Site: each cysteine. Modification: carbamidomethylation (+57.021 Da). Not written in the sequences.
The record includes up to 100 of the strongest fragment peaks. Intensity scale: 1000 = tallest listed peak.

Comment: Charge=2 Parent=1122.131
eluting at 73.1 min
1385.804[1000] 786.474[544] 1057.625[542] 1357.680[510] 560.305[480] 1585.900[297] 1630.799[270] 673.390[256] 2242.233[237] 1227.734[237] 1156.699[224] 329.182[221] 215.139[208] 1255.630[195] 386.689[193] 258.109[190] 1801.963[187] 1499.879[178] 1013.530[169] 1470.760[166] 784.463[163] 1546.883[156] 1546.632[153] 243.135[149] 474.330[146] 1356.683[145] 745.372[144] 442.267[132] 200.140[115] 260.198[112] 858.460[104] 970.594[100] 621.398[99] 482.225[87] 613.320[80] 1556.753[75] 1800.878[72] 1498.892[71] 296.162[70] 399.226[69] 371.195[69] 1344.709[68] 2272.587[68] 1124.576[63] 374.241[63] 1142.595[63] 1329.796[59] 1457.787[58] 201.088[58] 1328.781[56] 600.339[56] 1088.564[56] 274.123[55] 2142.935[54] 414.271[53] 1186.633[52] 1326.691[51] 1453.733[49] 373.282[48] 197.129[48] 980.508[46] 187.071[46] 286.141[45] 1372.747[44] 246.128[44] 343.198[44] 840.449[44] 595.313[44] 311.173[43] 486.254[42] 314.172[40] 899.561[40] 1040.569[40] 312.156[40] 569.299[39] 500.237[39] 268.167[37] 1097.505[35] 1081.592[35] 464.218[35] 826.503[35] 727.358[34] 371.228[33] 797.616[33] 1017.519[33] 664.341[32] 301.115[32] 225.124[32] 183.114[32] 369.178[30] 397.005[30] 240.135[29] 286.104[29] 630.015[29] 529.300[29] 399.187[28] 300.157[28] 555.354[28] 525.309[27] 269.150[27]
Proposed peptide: AKELSESLGTAVSAILLGENIK
Match probability: 99%
Elemental formula: C98H171N25O34
Theoretical neutral mass: 2242.2420 Da
Share of listed intensity explained: 53%
Cleavages seen: 17 of 21
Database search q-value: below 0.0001
Source protein: Electron transfer flavoprotein subunit alpha (etfA, A0A0B7GWC8)
Measured neutral mass: 2242.247 Da
Interpreted peaks:
b2-NH3+	183.114
int. GE	187.071
b2+	200.140
int. EL-CO	215.139
int. EL-H2O	225.124
int. EL	243.135
y2+	260.198
int. LGE	300.157
int. GEN	301.115
b3-H2O+	311.173
b3-NH3+	312.156
b3+	329.182
int. LGTA	343.198
int. KEL	371.228
y3+	374.241
a4+	414.271
b4+	442.267
y4-NH3+	486.254
b5+	529.300
y5+	560.305
b14-NH3++	664.341
y6+	673.390
b7-H2O+	727.358
b7+	745.372
y16-H2O++	784.463
y7+	786.474
b8-H2O+	840.449
b8+	858.460
y8+	899.561
y9+	970.594
b21-NH3++	1040.569
y10+	1057.625
y11+	1156.699
b12+	1186.633
y12+	1227.734
b14-H2O+	1326.691
y13+	1328.781
y13+ M+1	1329.796
b14+	1344.709
y14+	1385.804
b15+	1457.787
y15+	1498.892

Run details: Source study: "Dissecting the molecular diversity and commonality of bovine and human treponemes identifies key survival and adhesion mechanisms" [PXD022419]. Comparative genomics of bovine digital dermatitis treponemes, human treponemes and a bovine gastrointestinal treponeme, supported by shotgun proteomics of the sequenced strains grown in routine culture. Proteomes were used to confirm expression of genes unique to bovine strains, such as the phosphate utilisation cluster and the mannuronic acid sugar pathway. Sample details: organism: Treponema phagedenis; material: cell pellet. Peptides were generated by digestion with trypsin. Instrument | Q Exactive.